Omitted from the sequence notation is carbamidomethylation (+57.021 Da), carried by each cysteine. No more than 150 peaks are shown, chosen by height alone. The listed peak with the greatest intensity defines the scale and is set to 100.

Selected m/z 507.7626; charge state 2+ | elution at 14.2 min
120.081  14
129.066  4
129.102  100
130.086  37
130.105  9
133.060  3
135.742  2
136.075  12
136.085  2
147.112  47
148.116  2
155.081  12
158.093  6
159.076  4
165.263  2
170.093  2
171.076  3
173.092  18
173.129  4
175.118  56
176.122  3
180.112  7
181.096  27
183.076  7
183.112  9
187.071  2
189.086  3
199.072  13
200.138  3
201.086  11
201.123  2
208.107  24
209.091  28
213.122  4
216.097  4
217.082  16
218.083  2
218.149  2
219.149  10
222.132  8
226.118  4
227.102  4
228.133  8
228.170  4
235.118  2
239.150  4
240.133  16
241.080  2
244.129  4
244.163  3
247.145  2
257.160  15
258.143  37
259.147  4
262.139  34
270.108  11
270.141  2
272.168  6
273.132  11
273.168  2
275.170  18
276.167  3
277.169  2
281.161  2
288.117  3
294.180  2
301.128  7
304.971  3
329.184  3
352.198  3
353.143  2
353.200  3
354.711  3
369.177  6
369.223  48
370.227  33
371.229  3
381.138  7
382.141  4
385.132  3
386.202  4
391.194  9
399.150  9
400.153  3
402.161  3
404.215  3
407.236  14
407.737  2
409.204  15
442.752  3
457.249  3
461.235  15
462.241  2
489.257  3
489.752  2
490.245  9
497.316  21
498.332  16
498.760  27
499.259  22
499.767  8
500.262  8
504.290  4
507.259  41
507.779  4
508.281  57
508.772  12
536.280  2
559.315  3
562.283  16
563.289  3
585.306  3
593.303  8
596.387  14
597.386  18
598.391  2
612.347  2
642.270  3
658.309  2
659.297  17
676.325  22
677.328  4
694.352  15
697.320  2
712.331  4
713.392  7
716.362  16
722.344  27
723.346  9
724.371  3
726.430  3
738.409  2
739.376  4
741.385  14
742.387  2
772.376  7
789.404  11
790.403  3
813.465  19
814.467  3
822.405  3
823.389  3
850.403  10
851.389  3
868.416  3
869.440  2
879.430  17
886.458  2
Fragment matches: 147.112 y1+ +K, 275.170 y2+ +Q, 404.215 y3+ +E, 461.235 y4+ +G, 562.283 y5+ +T, 676.325 y6+ +N, 789.404 y7+ +L, 886.458 y8+ +P, 226.118 b2+ +QP, 868.416 b8+, 129.102 y1-H2O+, 130.086 y1-NH3+, 257.160 y2-H2O+, 258.143 y2-NH3+, 386.202 y3-H2O+, 273.132 y5-NH3++, 658.309 y6-H2O+, 659.297 y6-NH3+, 772.376 y7-NH3+, 869.440 y8-NH3+, 208.107 b2-H2O+, 209.091 b2-NH3+, 536.280 b5-H2O+, 593.303 b6-H2O+, 722.344 b7-H2O+, 850.403 b8-H2O+, 851.389 b8-NH3+, 498.760 p-H2O++, 270.108 internal TGE-H2O, 288.117 internal TGE, 329.184 internal LNT, 402.161 internal NTGE, 130.105 y1-H2O+ M+1, 148.116 y1+ M+1, 259.147 y2-NH3+ M+1, 462.241 y4+ M+1, 499.259 p-H2O++ M+1, 563.289 y5+ M+1, 677.328 y6+ M+1, 723.346 b7-H2O+ M+1, 790.403 y7+ M+1
Likeliest peptide: QPLNTGEQK
Confidence in the match: confident, 99%
PTMs: none | Elemental formula: C42H71N13O16 | Calculated mass: 1013.5142 Da | Precursor mass error: -3.5 ppm | Share of listed intensity explained: 39% | Bond coverage: 8 of 8 | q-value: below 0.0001 | Source protein: Ubiquitin carboxyl-terminal hydrolase 34 (Usp34, Q6ZQ93) | Protein's organism: Mus musculus | Residues the ladder does not order: none

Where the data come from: Species of origin: Mus musculus. Sample conditions: material: male germ cells; time: round spermatids; fraction: fraction 1. Protease: trypsin. Instrument: Q Exactive HF, HCD.